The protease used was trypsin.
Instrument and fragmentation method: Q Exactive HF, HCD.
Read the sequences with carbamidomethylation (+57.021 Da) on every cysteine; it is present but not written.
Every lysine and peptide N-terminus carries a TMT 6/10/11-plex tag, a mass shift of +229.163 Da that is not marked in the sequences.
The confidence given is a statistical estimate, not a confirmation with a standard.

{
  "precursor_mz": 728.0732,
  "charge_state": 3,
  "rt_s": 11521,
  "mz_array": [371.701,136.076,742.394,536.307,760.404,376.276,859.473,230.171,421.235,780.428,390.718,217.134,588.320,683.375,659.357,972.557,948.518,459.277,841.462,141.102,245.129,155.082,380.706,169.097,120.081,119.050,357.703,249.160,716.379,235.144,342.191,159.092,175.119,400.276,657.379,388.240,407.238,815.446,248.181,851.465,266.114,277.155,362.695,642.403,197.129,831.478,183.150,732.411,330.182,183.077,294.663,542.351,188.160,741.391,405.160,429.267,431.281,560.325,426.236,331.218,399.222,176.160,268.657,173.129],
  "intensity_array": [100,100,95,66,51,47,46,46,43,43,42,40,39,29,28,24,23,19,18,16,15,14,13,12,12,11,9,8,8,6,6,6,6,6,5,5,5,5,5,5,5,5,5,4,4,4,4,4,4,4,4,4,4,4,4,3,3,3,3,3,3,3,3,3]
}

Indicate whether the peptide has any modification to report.
No, there is none to report.

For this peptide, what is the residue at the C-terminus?
K, that is, lysine.

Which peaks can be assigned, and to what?
120.08 (immonium F), 136.08 (immonium Y), 141.10 (internal PA-CO), 169.10 (internal PA), 197.13 (internal VP), 217.13 (internal PF-CO), 230.17 (tag ion), 245.13 (internal PF), 249.16 (internal IY-CO), 268.66 (y2(2+)), 277.16 (internal IY), 331.22 (b1), 342.19 (y3(2+)), 376.28 (y1), 388.24 (b2), 390.72 (y4(2+)), 405.16 (internal PFC), 426.24 (y5(2+)), 431.28 (a3), 459.28 (b3), 536.31 (y2), 560.33 (a4), 588.32 (b4), 659.36 (b5), 683.38 (y3), 732.41 (a6), 742.39 (b6-H2O), 760.40 (b6), 780.43 (y4), 831.48 (a7), 841.46 (b7-H2O), 851.47 (y5), 859.47 (b7), 948.52 (y6), 972.56 (b8)

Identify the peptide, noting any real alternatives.
TGAEATVIYVPAPFCK - 99%

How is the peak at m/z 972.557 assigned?
mz=972.557; ion=b8; description=the first 8 residues (TGAEATVI), charge 1+

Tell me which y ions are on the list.
y1, y2, y3, y4, y5 and y6.

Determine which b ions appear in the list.
b1, b2, b3, b4, b5, b6, b7 and b8.

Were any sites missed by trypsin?
None were missed.